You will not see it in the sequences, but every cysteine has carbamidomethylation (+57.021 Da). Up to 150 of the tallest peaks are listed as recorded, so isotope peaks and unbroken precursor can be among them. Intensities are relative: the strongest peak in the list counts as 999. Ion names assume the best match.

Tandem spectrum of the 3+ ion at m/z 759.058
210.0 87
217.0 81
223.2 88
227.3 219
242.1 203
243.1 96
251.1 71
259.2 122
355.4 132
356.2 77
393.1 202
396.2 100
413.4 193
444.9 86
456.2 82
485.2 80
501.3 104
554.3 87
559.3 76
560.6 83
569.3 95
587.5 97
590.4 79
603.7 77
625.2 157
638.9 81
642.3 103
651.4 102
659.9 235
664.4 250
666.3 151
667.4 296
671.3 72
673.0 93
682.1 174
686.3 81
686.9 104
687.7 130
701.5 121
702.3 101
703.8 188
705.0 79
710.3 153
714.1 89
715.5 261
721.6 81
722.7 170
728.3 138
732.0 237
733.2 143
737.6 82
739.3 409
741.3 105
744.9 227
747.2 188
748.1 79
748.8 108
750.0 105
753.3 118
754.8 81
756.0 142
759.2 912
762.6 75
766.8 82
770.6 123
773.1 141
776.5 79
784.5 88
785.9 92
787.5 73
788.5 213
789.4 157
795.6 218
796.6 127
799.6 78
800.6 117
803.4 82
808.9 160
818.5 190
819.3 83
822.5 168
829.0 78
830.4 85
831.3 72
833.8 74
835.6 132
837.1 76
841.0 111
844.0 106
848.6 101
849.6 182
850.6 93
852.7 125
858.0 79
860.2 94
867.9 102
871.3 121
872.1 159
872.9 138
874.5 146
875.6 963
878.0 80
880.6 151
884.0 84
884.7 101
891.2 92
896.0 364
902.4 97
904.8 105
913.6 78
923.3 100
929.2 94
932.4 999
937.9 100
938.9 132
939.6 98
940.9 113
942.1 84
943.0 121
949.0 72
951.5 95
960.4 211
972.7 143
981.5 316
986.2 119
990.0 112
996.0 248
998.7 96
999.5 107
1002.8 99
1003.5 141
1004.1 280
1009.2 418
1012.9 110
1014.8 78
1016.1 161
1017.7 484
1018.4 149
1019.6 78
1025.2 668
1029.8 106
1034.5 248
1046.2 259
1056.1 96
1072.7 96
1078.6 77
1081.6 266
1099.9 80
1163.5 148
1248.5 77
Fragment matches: 587.5 y4, 800.6 y6 +NV, 1002.8 y8 +AM, 559.3 y9^2+ +D, 667.4 y11^2+ +SE, 732.0 y12^2+ +E, 788.5 y13^2+ +L, 852.7 y14^2+ +Q, 896.0 y15^2+ +S, 960.4 y16^2+ +E, 1025.2 y17^2+ +E, 1081.6 y18^2+ +L, 227.3 b2 +LL, 485.2 b4 +EE, 673.0 b12^2+, 913.6 y7-H2O
Likeliest peptide: LLEESQLESEDAMNVLRK[Carbamyl]K
ID confidence: more likely than not, 75%
Measured neutral mass: 2274.152 Da

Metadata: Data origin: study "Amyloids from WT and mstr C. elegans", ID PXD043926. This one is from Caenorhabditis elegans. Sample details: strain: N2; genotype: wild type; material: whole worms; time: young adult; extract: amyloid enrichment (water-recovered, NaCl-precipitated insoluble fraction). Enzymatic digestion was performed using trypsin. Spectra from Orbitrap Fusion Lumos, fragmentation method HCD. Fragment m/z values are accurate only to about 0.5.